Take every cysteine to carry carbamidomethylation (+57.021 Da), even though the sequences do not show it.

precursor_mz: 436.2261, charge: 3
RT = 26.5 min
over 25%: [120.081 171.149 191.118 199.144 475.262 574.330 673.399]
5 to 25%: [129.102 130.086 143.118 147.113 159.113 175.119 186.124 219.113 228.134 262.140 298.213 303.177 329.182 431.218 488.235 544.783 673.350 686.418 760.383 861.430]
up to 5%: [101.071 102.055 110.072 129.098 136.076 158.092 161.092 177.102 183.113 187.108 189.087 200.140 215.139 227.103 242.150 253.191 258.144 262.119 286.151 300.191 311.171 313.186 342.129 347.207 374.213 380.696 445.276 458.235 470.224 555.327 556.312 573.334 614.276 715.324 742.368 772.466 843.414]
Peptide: AFGGITSGKPEDK (0.99)
PTMs: none
Molecular formula: C57H91N15O20
Explained intensity: 43%
Bonds covered: 7 of 12
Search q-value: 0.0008
Protein match: Complex I assembly factor ACAD9, mitochondrial (acad9, A0A8C4E509)
Residues: 266-278
Protein's organism: Dicentrarchus labrax
Fragment annotation:
102.055,immonium E
120.081,immonium F
129.102,y1-H2O
130.086,y1-NH3
147.113,y1
191.118,a2
219.113,b2
228.134,internal-GGI
262.119,internal-FGG
262.140,y2
329.182,internal-GGIT
342.129,internal-PED
380.696,y7²⁺
431.218,y8²⁺
470.224,y4-H2O
488.235,y4
544.783,y11²⁺
673.350,y6
742.368,y7-H2O
760.383,y7
843.414,y8-H2O
861.430,y8

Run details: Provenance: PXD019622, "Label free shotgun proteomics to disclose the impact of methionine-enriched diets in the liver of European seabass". Material from Dicentrarchus labrax was analysed. The sample: material: liver; time: 85 days of feeding. The sample was digested using trypsin. Data were collected on Q Exactive.